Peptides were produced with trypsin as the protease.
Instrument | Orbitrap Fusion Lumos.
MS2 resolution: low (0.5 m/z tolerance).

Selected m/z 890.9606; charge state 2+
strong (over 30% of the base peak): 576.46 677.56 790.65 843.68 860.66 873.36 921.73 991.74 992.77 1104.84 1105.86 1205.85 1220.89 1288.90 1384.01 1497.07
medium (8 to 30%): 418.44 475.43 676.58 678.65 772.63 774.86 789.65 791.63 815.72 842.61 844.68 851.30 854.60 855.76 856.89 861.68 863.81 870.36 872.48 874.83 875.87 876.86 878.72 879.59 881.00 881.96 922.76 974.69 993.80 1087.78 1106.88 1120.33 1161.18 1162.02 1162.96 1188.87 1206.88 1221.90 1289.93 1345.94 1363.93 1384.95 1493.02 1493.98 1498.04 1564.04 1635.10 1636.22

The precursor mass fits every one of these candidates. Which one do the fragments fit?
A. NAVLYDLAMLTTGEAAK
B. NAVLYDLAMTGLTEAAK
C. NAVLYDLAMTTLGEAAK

Option: A; peptide: NAVLYDLAMLTTGEAAK. Ion matches (b and y): 20 for A, 16 for B and 17 for C.

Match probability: 99%
Interpreted peaks: y4 = 418.44 | y5 = 475.43 | y6 = 576.46 | y7 = 677.56 | y8 = 790.65 | y9 = 921.73 | y10 = 992.77 | y11 = 1105.86 | y12 = 1220.89 | y13 = 1384.01 | y14 = 1497.07 | b6 = 676.58 | b7 = 789.65 | b8 = 860.66 | b9 = 991.74 | b10 = 1104.84 | b11 = 1205.85 | b13 = 1363.93 | b14 = 1493.02 | b15 = 1564.04 | b16 = 1635.10 | b7-NH3 = 772.63 | b8-H2O = 842.61 | b8-NH3 = 843.68 | b9-NH3 = 974.69 | b10-NH3 = 1087.78 | b11-NH3 = 1188.87 | b12-H2O = 1288.90 | b13-H2O = 1345.94 | y7 M+1 = 678.65 | y8 M+1 = 791.63 | b8-NH3 M+1 = 844.68 | b8 M+1 = 861.68 | y9 M+1 = 922.76 | y10 M+1 = 993.80 | y11 M+1 = 1106.88 | b11 M+1 = 1206.88 | y12 M+1 = 1221.90 | y13 M+1 = 1384.95 | b14 M+1 = 1493.98 | y14 M+1 = 1498.04 | b16 M+1 = 1636.22